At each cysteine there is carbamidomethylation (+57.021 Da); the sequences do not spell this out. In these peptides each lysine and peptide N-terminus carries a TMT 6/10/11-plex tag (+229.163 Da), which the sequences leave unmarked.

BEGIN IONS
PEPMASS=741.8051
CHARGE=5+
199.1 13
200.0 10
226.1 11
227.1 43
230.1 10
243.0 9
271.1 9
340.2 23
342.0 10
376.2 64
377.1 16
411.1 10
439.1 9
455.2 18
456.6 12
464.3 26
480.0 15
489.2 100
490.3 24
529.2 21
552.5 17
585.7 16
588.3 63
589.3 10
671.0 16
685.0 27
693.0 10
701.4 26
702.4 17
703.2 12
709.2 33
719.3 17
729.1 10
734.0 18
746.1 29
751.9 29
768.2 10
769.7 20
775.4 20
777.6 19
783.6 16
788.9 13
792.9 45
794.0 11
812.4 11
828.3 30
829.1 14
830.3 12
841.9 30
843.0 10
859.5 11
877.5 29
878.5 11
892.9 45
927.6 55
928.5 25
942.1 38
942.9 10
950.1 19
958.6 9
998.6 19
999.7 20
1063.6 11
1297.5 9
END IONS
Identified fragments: y1 +K (376.2), y2 +I (489.2), y3 +V (588.3), y4 +I (701.4), y6 +PE (927.6), y6++ (464.3), y7 +A (998.6), b4 (958.6), b4++ (480.0), b5++ +V (529.2), b6++ +L (585.7), b8++ +S(ph)E (734.0), b9++ +S (777.6), b10++ +E (841.9), b11++ +A (877.5), b12++ +E (942.1), b20++ (1297.5), b8-H3PO4++ (685.0), b10-H3PO4++ (792.9), b11-H3PO4++ (828.3), b12-H3PO4++ (892.9), b13-H3PO4++ (950.1), b3-NH3 or y5-H2O (812.4), y1 13C (377.1), y2 13C (490.3), y3 13C (589.3), y6 13C (928.5)
Rank 1: IKEEVLS(ph)ESEAENQQAGAAALAPEIVIK
Match confidence: good
Next best: IKEEVLSES(ph)EAENQQAGAAALAPEIVIK (speculative)
Molecular formula: C151[13C]12H274N36[15N]3O55P | Calculated mass: 3703.9894 Da | Mass error: -0.1 ppm | Explained intensity: 59% | Backbone bonds with an ion: 15 of 27 | Protein match: Anaphase-promoting complex subunit 4 (ANAPC4, Q9UJX5) | Location: 771-798 | Organism: Homo sapiens | Order not fixed by the main ion series: I1-E4, S7-E8, N13-A20, P23-E24

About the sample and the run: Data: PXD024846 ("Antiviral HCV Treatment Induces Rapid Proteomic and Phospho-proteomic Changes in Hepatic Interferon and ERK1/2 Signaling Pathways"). Sample from Homo sapiens. Experimental condition: material: liver biopsy; clinical group: chronic hepatitis C virus infection; treatment: before and after direct-acting antiviral therapy mixed in TMT plex. Source instrument: Orbitrap Fusion. Expect fragment mass errors of up to 0.5 m/z.